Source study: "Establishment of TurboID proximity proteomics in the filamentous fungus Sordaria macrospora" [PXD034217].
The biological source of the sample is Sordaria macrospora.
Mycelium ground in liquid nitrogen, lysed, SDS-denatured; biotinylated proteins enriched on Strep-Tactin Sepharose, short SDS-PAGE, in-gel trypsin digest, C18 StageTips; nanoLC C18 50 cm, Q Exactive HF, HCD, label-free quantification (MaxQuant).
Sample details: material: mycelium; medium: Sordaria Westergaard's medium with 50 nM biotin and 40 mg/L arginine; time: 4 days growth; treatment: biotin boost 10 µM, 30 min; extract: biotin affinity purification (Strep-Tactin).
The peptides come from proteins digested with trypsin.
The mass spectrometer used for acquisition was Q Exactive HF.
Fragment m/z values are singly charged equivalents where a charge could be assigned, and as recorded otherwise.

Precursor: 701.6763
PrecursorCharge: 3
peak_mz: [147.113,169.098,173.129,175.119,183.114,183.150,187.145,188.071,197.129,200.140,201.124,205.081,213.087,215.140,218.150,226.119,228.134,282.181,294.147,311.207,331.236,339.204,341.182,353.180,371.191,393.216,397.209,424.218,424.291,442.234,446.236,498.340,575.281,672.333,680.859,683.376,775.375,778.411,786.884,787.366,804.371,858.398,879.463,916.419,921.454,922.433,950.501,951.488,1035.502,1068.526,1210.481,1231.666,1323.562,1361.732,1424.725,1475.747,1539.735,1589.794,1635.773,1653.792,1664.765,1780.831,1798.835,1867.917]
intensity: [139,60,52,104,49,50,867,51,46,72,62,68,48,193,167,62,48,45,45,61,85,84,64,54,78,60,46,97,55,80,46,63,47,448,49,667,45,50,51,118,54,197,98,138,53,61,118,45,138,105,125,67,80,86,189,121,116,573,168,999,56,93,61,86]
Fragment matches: y1 (175.119), y4 (446.236), y5 (575.281), y6 (672.333), y7 (787.366), y8 (858.398), y10 (1068.526), b7^2+ (397.209), b8 (921.454), b9 (1035.502), b17^2+ (916.419)
Candidate: LC(cam)PHVSVQNPLADPESSPR
P(correct): 99%
Elemental formula: C89H143N27O30S
Bonds covered: 10 of 18
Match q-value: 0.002
Source protein: Methyltransferase (SMACR_07006, A0A8S8ZRQ7)
Residues: 303-321
Neutral mass: 2102.007 Da
Order not fixed by the main ion series: L1-V7, P10-L11